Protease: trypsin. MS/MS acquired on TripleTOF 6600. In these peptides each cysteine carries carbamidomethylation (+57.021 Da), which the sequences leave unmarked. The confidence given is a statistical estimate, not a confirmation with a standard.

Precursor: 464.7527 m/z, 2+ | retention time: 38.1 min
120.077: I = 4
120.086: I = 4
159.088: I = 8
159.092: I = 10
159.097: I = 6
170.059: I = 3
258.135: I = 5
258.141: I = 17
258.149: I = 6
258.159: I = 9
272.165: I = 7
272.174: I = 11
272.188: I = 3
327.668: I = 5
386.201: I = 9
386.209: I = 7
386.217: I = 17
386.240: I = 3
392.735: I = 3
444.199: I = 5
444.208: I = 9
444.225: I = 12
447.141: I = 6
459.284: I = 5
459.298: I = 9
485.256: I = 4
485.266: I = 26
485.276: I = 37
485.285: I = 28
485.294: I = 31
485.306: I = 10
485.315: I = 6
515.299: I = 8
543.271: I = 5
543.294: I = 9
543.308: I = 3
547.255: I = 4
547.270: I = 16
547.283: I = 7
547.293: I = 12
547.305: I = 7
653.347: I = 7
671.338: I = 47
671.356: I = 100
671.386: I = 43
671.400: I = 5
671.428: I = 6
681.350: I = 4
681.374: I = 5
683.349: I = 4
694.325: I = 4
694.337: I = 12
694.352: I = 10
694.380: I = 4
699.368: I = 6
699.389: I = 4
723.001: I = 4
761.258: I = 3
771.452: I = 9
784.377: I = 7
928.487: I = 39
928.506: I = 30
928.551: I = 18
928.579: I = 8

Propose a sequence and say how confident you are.
* SGLWVNPR (95%)

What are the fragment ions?
| m/z | ion |
|---|---|
| 671.356 | y5 |
| 928.506 | precursor |
| 485.285 | y4 |
| 386.217 | y3 |
| 258.141 | b3 |
| 444.225 | b4 |
| 272.174 | y2 |
| 159.092 | imm. W |
| 543.294 | b5 |
| 515.299 | a5 |
| 327.668 | y5-NH3++ |

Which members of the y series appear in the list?
y2, y3, y4 and y5.

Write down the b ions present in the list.
b3, b4 and b5.

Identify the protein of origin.
Oil body-associated protein 2B (LOC107962160, A0A1U8PS07), residues 126 to 133; the same sequence is also encoded elsewhere (other genes: 1).

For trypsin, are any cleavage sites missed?
There are none.